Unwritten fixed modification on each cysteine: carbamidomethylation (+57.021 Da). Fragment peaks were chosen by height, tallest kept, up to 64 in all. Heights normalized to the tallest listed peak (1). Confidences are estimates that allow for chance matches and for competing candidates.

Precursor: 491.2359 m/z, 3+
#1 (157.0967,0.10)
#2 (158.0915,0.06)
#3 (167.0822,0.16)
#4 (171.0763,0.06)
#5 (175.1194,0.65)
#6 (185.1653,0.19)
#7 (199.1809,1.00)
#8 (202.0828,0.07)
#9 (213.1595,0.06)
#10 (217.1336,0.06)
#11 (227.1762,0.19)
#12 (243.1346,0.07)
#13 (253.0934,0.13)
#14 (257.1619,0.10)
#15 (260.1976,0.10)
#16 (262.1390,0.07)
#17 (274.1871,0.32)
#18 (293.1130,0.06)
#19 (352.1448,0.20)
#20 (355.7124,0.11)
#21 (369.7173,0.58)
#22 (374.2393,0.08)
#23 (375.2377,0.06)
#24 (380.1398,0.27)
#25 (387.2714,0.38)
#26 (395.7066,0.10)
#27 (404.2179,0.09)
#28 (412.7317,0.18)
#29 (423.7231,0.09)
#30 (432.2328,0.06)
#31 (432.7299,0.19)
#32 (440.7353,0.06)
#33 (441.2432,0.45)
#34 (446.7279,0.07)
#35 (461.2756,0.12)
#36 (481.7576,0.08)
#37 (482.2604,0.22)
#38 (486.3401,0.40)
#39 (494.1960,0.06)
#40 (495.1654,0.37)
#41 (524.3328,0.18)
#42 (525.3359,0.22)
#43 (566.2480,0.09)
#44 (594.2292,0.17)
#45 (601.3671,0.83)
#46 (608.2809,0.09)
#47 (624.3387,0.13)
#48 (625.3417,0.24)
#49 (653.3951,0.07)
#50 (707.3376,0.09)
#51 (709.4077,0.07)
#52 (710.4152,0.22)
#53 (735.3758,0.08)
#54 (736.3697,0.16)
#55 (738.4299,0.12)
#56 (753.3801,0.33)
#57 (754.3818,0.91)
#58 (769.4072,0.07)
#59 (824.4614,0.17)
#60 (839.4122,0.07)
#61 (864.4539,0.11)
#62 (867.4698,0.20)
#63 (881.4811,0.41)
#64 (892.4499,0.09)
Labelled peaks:
ion	m/z
y1-NH3	158.0915
y1	175.1194
y8	839.4122
Top hit: ADDAFIAGHNIDGR
Match probability: 55%
Precursor neutral mass: 1470.686 Da

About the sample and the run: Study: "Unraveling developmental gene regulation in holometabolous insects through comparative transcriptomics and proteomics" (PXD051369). The sample was taken from Bombyx mori. Experimental condition: material: whole animal; time: pupa, day 3 post-pupation; stage: pupa. Proteolysis: trypsin. How were the spectra acquired? On Orbitrap Exploris 480, using HCD.